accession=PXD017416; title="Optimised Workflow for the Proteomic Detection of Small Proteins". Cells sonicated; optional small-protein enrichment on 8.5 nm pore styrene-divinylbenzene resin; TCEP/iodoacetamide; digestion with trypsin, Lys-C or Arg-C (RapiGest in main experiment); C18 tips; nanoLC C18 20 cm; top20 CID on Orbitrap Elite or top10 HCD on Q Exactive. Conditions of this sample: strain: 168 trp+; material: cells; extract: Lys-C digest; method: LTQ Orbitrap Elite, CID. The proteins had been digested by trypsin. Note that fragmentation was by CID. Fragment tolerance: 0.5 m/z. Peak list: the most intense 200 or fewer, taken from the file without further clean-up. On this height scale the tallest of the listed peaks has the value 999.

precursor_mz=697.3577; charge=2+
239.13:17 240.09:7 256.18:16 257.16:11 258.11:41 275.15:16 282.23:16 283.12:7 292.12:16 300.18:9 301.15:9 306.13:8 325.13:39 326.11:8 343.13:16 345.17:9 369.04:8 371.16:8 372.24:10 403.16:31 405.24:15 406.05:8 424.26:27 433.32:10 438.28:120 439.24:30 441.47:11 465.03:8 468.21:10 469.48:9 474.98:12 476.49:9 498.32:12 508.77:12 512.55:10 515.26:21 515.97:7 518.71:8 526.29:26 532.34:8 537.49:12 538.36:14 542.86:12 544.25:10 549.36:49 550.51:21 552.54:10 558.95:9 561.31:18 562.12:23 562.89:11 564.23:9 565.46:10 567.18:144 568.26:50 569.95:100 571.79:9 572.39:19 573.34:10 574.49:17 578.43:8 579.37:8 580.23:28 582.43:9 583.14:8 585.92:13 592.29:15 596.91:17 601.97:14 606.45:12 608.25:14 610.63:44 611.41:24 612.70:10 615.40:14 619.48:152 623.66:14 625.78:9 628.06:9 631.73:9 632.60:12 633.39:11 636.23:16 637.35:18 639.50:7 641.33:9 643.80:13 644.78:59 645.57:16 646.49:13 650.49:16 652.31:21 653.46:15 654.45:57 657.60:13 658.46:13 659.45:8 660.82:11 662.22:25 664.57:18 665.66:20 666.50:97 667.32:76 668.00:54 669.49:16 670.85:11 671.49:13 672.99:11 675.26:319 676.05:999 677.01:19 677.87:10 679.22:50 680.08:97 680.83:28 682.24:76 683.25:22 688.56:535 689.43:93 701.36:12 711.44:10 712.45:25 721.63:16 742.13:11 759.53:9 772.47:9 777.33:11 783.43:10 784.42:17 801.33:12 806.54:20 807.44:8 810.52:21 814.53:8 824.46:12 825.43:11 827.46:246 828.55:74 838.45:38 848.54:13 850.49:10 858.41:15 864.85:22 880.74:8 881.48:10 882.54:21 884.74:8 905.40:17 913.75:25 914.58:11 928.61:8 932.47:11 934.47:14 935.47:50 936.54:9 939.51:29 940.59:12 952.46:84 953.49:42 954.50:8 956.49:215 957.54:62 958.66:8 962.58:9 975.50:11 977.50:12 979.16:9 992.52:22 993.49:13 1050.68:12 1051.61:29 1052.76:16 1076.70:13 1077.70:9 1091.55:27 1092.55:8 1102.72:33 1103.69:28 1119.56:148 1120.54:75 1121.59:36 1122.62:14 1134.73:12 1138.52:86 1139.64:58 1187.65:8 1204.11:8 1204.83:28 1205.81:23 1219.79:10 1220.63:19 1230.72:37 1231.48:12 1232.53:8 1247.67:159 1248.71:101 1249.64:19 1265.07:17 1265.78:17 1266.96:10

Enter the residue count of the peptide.
Number of residues: 11.

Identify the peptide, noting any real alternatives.
[Carbamyl]-LVSVNRDEYQK
P(correct): 0.90

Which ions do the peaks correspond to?
258.11 y2-NH3, 325.13 b3-H2O, 424.26 b4-H2O, 438.28 y3, 439.24 y3 iso1, 526.29 y8++, 549.36 y4-H2O, 550.51 y4-H2O iso1, 567.18 y4, 568.26 y4 iso1, 569.95 y9++, 619.48 y10++, 682.24 y5, 683.25 y5 iso1, 688.56 prec-H2O++, 712.45 b6, 810.52 b7-NH3, 827.46 b7, 828.55 b7 iso1, 838.45 y6, 935.47 y7-NH3, 936.54 y7-NH3 iso1, 939.51 b8-NH3, 940.59 b8-NH3 iso1, 952.46 y7, 953.49 y7 iso1, 956.49 b8, 957.54 b8 iso1, 1051.61 y8, 1052.76 y8 iso1, 1091.55 a9, 1119.56 b9, 1138.52 y9, 1139.64 y9 iso1, 1247.67 b10, 1248.71 b10 iso1

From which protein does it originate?
Uncharacterized protein YqzC (yqzC, O32023), residues 55 to 65.

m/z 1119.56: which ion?
At m/z 1119.56: b9, corresponding to the first 9 residues (LVSVNRDEY), charge 1+.

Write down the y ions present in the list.
y3, y4, y5, y6, y7, y8, y9 and y10.

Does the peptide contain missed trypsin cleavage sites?
1 left uncut: after R6.